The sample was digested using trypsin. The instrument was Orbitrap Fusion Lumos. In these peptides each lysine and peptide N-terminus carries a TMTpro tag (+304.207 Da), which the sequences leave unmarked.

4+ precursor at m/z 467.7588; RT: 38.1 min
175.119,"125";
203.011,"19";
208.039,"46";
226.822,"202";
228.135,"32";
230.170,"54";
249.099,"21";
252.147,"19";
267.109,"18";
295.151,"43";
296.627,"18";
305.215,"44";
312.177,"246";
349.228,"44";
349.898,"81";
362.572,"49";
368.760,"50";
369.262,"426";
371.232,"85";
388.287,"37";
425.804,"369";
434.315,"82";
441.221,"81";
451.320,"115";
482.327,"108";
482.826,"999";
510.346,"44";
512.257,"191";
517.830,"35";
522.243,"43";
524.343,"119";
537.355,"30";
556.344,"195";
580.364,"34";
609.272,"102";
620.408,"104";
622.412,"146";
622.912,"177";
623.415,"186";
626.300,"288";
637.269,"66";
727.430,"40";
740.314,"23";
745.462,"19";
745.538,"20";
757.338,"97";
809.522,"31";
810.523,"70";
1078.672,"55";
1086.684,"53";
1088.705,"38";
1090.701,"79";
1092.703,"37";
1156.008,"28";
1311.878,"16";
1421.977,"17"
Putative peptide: KLNM[+15.9949]MNAEHR (confidence 99%)
Calculated monoisotopic mass: 1867.0054 Da; Error: +0.4 ppm; Intensity explained: 57%
Peak labels:
175.119,"125" = y1;
203.011,"19" = unassigned;
208.039,"46" = unassigned;
226.822,"202" = unassigned;
228.135,"32" = int(LN);
230.170,"54" = unassigned;
249.099,"21" = int(EH-H2O);
252.147,"19" = unassigned;
267.109,"18" = int(EH);
295.151,"43" = y2-NH3;
296.627,"18" = unassigned;
305.215,"44" = tag ion;
312.177,"246" = y2;
349.228,"44" = unassigned;
349.898,"81" = unassigned;
362.572,"49" = unassigned;
368.760,"50" = unassigned;
369.262,"426" = b1^2;
371.232,"85" = unassigned;
388.287,"37" = unassigned;
425.804,"369" = b2^2;
434.315,"82" = unassigned;
441.221,"81" = y3;
451.320,"115" = unassigned;
482.327,"108" = unassigned;
482.826,"999" = b3^2;
510.346,"44" = unassigned;
512.257,"191" = y4;
517.830,"35" = unassigned;
522.243,"43" = unassigned;
524.343,"119" = unassigned;
537.355,"30" = unassigned;
556.344,"195" = b4^2;
580.364,"34" = unassigned;
609.272,"102" = y5-NH3;
620.408,"104" = unassigned;
622.412,"146" = unassigned;
622.912,"177" = unassigned;
623.415,"186" = unassigned;
626.300,"288" = y5;
637.269,"66" = unassigned;
727.430,"40" = unassigned;
740.314,"23" = y6-NH3;
745.462,"19" = unassigned;
745.538,"20" = unassigned;
757.338,"97" = y6;
809.522,"31" = unassigned;
810.523,"70" = unassigned;
1078.672,"55" = unassigned;
1086.684,"53" = unassigned;
1088.705,"38" = unassigned;
1090.701,"79" = unassigned;
1092.703,"37" = unassigned;
1156.008,"28" = unassigned;
1311.878,"16" = unassigned;
1421.977,"17" = unassigned